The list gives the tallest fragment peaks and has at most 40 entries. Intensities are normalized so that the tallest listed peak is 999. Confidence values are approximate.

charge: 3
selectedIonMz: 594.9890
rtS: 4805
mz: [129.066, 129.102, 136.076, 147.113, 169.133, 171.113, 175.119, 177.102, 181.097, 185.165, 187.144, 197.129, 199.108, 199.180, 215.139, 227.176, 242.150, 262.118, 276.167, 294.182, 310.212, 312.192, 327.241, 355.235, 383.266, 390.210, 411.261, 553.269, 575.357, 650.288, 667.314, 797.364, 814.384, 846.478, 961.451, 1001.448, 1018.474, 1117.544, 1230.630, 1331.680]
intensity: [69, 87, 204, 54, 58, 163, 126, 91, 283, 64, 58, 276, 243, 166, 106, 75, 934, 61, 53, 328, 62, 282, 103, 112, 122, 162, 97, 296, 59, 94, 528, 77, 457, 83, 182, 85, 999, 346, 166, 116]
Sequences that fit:
#1 GALLPTLVGFFNYNTR (prob. 0.99)
Modifications: none
Calculated mass: 1781.9465 Da
Error: -0.7 ppm
Share of listed intensity explained: 91%
Bonds covered: 14 of 15
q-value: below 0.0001
Neutral mass: 1781.945 Da
Stretches of unproven order: G1-A2
Ions assigned: 129.066 [b2], 136.076 [imm(Y)], 171.113 [int. PT-CO], 175.119 [y1], 181.097 [int. PT-H2O], 187.144 [int. TL-CO], 197.129 [int. TL-H2O], 199.108 [int. PT], 199.180 [int. LL-CO], 215.139 [int. TL], 227.176 [int. LL], 242.150 [b3], 262.118 [int. FN], 276.167 [y2], 294.182 [int. LPT-H2O], 312.192 [int. LPT], 327.241 [a4], 355.235 [b4], 390.210 [y3], 411.261 [int. PTLV], 553.269 [y4], 650.288 [y5-NH3], 667.314 [y5], 797.364 [y6-NH3], 814.384 [y6], 961.451 [y7], 1001.448 [y8-NH3], 1018.474 [y8], 1117.544 [y9], 1230.630 [y10], 1331.680 [y11]

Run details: The sample comes from Maribacter sp. MAR_2009_72. Sample details: strain: MAR_2009_72 (DSM 29384); material: cells; medium: HaHa_100V with 0.3 g/L casamino acids; treatment: galactose; dose: 2 g/L; time: harvest at OD600 0.25. The enzyme used for digestion was trypsin. Recorded with HCD fragmentation (instrument: Q Exactive HF).